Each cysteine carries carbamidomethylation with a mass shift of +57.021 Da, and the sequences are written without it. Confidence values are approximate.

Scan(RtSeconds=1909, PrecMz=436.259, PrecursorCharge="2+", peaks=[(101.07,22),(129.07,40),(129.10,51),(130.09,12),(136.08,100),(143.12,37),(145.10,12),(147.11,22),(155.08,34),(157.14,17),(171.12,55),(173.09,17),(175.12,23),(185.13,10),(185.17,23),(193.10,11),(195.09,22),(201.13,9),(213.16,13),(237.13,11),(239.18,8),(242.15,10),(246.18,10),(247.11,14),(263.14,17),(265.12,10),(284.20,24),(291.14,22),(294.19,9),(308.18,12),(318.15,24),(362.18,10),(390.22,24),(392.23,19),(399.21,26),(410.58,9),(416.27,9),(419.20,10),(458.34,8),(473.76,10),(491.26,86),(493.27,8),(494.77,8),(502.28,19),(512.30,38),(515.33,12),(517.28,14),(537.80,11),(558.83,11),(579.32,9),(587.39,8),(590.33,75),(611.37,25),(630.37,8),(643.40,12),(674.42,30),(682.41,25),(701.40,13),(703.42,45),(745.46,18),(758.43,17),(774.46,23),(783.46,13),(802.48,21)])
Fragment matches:
101.07,Imm-Q
175.12,y1
201.13,a2
416.27,y3
515.33,y4
643.40,y5
758.43,y6
Candidates, best first:
1. IDQVLQR, high, 90%
Calculated mass: 870.4923 Da | Taxon: Brochothrix thermosphacta | Observed mass: 870.503 Da

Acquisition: Experimental condition: material: bacterial cells; medium: meat simulation medium; time: exponential growth phase. Proteins were digested with trypsin. Acquisition details: instrument Q Exactive HF-X, fragmentation HCD.